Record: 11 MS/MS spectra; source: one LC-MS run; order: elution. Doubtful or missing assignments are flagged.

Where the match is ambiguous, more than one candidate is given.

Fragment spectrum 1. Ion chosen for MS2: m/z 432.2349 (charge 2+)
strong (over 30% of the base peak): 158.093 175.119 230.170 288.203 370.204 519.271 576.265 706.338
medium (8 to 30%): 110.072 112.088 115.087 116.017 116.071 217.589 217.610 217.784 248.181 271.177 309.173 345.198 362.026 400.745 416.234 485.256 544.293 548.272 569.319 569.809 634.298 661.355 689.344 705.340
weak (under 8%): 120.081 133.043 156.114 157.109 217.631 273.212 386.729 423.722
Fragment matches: none
ID: none found

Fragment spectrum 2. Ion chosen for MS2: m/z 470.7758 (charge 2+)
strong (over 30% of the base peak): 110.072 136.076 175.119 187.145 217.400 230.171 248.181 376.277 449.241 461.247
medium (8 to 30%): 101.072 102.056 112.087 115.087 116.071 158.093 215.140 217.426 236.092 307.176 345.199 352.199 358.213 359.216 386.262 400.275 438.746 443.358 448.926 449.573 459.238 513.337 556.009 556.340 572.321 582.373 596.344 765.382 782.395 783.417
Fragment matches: y1 at 175.119, y6 at 596.344, b1 at 345.199, b3 at 459.238, b4 at 572.321, y1-NH3 at 158.093, y3-NH3 at 352.199, imm R-NH3 at 112.087, tag ion at 230.171
ID: (+229.16)-DGGIPPR
Posterior probability: 50%
Other possibilities: none of these (confidence 50%)

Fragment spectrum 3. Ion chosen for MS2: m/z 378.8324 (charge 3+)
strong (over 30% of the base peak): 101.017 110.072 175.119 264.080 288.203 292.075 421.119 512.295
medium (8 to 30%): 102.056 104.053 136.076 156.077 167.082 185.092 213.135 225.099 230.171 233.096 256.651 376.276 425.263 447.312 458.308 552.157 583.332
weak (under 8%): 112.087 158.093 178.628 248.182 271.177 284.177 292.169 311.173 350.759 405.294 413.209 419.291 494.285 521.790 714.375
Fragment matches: none
ID: none found

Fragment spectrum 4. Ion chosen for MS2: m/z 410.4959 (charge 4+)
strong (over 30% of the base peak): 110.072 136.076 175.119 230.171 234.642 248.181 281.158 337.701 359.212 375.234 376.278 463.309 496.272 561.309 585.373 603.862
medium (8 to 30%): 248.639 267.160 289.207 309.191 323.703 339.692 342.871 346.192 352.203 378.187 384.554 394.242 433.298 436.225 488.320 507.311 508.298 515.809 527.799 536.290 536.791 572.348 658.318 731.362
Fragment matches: none
ID: unknown

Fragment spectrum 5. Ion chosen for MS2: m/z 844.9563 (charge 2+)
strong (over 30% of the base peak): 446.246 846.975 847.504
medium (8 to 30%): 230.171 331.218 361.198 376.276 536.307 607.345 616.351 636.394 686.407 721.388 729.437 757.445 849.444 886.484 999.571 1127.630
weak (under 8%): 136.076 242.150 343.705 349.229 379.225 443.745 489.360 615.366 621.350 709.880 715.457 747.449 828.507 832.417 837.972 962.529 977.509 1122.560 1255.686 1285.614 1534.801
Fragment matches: none
ID: no reliable match

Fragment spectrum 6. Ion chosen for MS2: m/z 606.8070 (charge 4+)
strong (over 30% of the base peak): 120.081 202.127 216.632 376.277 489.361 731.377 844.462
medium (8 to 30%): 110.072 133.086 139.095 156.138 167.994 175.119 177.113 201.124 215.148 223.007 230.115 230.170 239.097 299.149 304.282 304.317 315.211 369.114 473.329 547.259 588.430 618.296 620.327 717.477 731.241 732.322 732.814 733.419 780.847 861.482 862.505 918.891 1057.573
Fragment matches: none
ID: no confident match

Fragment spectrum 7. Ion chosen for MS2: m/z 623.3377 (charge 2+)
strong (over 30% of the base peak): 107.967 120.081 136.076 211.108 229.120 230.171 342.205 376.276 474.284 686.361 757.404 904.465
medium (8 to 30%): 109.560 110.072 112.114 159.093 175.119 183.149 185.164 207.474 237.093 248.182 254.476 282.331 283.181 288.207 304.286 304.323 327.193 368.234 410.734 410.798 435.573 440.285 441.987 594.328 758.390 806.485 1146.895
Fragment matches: y1 at 175.119, y2 at 288.207, y3 at 474.284, y5 at 686.361, y6 at 757.404, y7 at 904.465, b2 at 229.120, b3 at 342.205, b2-H2O at 211.108, imm F at 120.081, imm W at 159.093
ID: (+42.01)-SVIFAPDWLR
Posterior probability: 95%

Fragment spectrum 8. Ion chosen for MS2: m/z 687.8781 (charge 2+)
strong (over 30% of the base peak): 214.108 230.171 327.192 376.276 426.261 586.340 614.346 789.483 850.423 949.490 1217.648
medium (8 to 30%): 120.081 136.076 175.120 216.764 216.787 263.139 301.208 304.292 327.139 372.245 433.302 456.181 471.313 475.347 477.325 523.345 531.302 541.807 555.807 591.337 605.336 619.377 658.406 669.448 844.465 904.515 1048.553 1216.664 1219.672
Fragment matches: none
ID: no confident match

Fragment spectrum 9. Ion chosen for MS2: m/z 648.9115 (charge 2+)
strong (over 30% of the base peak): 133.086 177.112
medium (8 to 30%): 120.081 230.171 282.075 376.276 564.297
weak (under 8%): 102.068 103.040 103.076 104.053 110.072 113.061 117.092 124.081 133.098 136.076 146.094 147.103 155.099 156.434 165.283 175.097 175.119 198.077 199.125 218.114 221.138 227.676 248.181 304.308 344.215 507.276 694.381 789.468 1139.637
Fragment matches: none
ID: none found

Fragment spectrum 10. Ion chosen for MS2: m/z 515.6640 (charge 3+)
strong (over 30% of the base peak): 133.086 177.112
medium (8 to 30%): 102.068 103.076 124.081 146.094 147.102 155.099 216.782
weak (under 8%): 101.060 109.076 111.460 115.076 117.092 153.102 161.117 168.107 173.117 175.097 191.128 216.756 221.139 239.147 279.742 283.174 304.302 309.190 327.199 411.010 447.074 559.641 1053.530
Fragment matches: none
ID: no reliable match

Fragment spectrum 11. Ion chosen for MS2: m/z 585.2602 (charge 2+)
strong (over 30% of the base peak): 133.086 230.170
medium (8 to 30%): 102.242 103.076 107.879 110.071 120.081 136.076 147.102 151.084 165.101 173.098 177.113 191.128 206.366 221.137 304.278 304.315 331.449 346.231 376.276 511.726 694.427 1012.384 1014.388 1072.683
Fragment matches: none
ID: no peptide assigned

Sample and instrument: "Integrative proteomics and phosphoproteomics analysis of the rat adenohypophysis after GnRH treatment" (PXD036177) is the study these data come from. organism=Rattus norvegicus. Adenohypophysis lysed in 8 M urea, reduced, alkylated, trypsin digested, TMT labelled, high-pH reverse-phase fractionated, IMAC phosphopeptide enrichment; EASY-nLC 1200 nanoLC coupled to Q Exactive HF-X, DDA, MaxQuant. Sample conditions: material: adenohypophysis; multiplexed conditions: negative control and GnRH (gonadorelin) treated. Proteolysis: trypsin. Ion dissociation was performed by HCD.